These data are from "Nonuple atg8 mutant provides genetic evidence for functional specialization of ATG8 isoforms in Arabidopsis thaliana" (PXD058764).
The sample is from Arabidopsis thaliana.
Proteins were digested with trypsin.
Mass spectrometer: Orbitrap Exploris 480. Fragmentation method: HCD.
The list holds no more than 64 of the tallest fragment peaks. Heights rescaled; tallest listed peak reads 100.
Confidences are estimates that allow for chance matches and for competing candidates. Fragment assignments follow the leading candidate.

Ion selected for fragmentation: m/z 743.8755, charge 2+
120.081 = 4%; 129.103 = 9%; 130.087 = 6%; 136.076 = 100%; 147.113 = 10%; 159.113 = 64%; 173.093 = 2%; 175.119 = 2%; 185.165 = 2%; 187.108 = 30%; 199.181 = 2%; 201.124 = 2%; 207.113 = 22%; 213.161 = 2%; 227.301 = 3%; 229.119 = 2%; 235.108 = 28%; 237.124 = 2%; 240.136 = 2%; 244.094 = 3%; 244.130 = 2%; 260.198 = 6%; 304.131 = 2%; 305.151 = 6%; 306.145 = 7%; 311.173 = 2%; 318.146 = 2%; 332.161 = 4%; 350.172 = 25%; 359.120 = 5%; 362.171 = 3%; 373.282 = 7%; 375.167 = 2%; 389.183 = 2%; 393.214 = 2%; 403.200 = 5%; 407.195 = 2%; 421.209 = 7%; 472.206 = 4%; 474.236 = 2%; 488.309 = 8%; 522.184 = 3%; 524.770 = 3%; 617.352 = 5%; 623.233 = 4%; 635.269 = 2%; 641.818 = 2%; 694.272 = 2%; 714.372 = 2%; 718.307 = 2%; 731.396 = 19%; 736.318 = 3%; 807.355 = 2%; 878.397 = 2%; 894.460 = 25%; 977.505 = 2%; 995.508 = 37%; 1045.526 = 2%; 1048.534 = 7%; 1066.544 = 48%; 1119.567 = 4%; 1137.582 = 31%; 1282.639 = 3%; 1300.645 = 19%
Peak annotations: 147.113 y1 +K | 260.198 y2 +L | 373.282 y3 +L | 488.309 y4 +D | 617.352 y5 +E | 731.396 y6 +N | 894.460 y7 +Y | 995.508 y8 +T | 1066.544 y9 +A | 1137.582 y10 +A | 1300.645 y11 +Y | 187.108 b2 +SV | 350.172 b3 +Y | 421.209 b4 +A | 129.103 y1-H2O | 130.087 y1-NH3 | 714.372 y6-NH3 | 977.505 y8-H2O | 1048.534 y9-H2O | 524.770 y9-H2O++ | 1119.567 y10-H2O | 1282.639 y11-H2O | 641.818 y11-H2O++ | 332.161 b3-H2O | 403.200 b4-H2O | 474.236 b5-H2O | 159.113 a2 | 393.214 a4 | 173.093 int AT | 201.124 int DL-CO | 207.113 int YA-CO | 229.119 int DL | 235.108 int YA | 244.094 int NE | 244.130 int AAT | 306.145 int YAA | 359.120 int NED | 407.195 int YAAT | 472.206 int NEDL | 522.184 int YNED | 136.076 immonium Y
Rank 1: SVYAATYNEDLLK
Confidence: 0.99
Close rivals: none found
Mods: none
Mass error: +0.9 ppm
Share of listed intensity explained: 91%
Bond coverage: 11 of 12
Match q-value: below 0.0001